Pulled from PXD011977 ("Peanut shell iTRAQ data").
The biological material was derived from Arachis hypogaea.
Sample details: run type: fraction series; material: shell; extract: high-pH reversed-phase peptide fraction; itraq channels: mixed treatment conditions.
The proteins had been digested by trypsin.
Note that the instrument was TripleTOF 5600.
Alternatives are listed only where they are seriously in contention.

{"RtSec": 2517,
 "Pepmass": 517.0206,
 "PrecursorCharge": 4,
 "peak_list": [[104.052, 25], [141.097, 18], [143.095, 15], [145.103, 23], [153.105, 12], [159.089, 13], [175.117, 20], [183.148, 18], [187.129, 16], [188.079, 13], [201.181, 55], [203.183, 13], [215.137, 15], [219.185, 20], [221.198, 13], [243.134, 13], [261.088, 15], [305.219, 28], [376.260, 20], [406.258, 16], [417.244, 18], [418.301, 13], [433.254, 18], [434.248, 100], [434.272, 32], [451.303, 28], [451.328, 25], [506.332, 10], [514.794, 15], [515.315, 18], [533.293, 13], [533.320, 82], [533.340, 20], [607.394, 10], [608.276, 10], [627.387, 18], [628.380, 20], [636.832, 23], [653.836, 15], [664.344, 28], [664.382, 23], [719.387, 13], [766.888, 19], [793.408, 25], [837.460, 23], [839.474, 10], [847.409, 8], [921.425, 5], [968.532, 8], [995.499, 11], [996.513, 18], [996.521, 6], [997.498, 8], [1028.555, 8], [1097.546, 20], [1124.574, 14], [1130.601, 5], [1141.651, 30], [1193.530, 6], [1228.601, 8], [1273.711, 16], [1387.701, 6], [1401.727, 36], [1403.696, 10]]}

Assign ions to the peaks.
y1 at 175.117, y5 at 1028.555, y5²⁺ at 514.794, y6 at 1141.651, y8 at 1401.727, y9²⁺ at 766.888, b1 at 434.248, b2 at 533.320, b4 at 793.408, b2-H2O at 515.315, a1 at 406.258, M immonium at 104.052

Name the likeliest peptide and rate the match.
[+304.2054]-EVMEMLEEYK[+304.2054]R
Match probability: 99%
Other possibilities: none found

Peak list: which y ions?
y1, y5, y6, y8 and y9.

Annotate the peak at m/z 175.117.
What appears at m/z 175.117 is y1, namely the last residue (R), charge 1+.